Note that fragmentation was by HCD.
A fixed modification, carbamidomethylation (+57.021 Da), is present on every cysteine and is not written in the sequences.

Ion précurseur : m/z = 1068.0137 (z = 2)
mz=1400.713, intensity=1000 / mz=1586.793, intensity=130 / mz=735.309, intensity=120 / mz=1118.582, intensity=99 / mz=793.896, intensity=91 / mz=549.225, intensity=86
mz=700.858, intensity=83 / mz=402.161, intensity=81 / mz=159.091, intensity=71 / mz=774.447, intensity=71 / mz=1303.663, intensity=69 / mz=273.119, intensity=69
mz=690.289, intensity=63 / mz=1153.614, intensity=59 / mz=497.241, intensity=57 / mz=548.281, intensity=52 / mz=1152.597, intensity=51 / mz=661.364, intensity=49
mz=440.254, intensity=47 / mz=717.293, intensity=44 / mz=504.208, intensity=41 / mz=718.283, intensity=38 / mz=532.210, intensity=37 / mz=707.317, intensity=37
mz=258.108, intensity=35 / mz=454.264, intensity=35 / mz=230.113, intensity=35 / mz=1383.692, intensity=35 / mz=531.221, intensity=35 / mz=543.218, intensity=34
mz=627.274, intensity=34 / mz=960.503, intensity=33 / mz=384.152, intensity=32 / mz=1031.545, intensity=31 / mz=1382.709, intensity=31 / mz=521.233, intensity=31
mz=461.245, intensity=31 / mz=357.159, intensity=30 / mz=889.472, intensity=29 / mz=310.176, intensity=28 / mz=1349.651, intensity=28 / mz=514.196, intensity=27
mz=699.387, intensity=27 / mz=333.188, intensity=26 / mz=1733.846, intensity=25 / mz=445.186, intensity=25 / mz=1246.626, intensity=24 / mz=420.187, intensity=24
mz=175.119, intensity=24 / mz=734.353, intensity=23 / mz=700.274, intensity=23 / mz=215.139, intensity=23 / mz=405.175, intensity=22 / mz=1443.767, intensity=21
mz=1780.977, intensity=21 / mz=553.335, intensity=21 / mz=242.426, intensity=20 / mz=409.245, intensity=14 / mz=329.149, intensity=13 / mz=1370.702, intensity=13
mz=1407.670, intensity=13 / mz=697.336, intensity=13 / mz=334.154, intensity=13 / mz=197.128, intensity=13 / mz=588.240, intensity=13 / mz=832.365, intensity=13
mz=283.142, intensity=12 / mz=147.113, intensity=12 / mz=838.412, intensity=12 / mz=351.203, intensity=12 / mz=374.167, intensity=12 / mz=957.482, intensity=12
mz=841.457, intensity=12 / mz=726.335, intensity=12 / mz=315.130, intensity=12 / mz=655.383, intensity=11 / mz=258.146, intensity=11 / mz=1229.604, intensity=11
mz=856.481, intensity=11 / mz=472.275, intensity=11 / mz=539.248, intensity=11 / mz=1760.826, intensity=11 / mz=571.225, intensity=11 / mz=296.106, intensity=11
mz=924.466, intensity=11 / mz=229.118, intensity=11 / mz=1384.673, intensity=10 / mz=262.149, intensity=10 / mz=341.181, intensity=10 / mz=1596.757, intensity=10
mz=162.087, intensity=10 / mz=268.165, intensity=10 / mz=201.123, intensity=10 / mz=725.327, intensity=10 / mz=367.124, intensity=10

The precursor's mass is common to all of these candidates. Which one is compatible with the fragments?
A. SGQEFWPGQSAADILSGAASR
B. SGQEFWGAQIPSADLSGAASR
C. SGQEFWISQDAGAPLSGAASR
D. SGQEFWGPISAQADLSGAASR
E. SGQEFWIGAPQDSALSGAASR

It is A, SGQEFWPGQSAADILSGAASR.

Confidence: 99%
Fragment ions:
  175.119 y1
  262.149 y2
  333.188 y3
  461.245 y5
  548.281 y6
  661.364 y7
  774.447 y8
  889.472 y9
  960.503 y10
  1031.545 y11
  1118.582 y12
  1246.626 y13
  1303.663 y14
  1400.713 y15
  700.858 y15++
  1586.793 y16
  793.896 y16++
  1733.846 y17
  273.119 b3
  402.161 b4
  549.225 b5
  735.309 b6
  832.365 b7
  1229.604 y13-NH3
  1382.709 y15-H2O
  1383.692 y15-NH3
  384.152 b4-H2O
  531.221 b5-H2O
  532.210 b5-NH3
  717.293 b6-H2O
  718.283 b6-NH3
  374.167 a4
  521.233 a5
  707.317 a6
  201.123 int(LS)
  229.118 int(DI)
  230.113 int(SAA)
  258.108 int(QE)
  258.146 int(LSG)
  283.142 int(PGQ)
  315.130 int(GQE)
  334.154 int(FW)
  405.175 int(QEF)
  159.091 imm(W)